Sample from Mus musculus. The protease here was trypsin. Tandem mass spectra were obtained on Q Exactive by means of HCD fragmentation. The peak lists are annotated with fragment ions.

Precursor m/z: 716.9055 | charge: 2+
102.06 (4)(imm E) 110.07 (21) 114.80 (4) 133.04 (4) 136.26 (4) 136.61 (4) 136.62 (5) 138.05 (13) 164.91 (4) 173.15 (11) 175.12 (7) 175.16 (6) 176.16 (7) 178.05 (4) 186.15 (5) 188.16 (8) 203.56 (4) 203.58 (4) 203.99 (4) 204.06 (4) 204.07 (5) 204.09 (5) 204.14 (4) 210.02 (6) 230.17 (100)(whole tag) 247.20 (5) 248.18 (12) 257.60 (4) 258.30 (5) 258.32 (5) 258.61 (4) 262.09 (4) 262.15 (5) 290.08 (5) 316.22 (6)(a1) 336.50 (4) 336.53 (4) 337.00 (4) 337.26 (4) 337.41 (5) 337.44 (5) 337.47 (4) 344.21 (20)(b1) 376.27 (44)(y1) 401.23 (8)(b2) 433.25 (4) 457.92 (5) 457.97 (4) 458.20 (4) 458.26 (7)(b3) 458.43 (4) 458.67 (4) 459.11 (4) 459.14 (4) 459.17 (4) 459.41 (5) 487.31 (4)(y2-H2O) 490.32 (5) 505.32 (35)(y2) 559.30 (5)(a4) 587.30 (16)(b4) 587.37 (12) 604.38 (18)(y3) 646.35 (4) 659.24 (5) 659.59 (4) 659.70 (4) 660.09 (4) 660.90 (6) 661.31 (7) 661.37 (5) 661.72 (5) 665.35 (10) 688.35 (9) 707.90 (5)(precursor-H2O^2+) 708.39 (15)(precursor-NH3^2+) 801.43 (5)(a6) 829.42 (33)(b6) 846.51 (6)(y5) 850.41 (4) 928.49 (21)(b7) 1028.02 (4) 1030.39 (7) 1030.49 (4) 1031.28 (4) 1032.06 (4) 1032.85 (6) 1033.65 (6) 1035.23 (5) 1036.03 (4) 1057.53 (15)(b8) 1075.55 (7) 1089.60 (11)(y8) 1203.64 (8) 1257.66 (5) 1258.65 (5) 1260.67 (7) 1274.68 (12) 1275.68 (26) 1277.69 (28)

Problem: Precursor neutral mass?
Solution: First m/z − 1.00728, then × 2: 1431.796 Da.

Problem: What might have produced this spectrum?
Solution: [+229.1629]-NGGEELVEK[+229.1629]
Certainty: 0.99
Other candidates: none close

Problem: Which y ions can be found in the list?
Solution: y1, y2, y3, y5 and y8.

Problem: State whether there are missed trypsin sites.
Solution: No missed cleavages.

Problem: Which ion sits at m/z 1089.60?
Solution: m/z: 1089.60 | Ion: y8 | Description: the last 8 residues (GGEELVEK), charge 1+